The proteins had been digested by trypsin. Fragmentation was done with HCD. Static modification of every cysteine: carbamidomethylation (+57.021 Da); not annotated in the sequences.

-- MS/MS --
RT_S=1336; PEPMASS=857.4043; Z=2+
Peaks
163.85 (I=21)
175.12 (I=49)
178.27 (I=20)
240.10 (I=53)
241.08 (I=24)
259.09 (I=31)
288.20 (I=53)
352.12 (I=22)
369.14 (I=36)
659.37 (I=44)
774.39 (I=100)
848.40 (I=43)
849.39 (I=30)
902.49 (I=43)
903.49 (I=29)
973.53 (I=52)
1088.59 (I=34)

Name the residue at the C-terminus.
R = arginine.

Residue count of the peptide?
It contains 14 residues.

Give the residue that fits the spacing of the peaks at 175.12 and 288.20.
The spacing comes out at 113.08. That corresponds to leucine or isoleucine (L/I), residue mass 113.08.

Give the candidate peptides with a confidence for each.
(pyro)-QQEEENAKDIEEIR, 99%

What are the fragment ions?
774.39 = y6, 288.20 = y2, 240.10 = b2, 973.53 = y8, 175.12 = y1, 659.37 = y5, 848.40 = precursor-H2O²⁺, 902.49 = y7, 369.14 = b3, 259.09 = EE internal, 241.08 = EE-H2O internal, 352.12 = b3-NH3

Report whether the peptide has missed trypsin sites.
No cut occurred after K8, so the count is 1.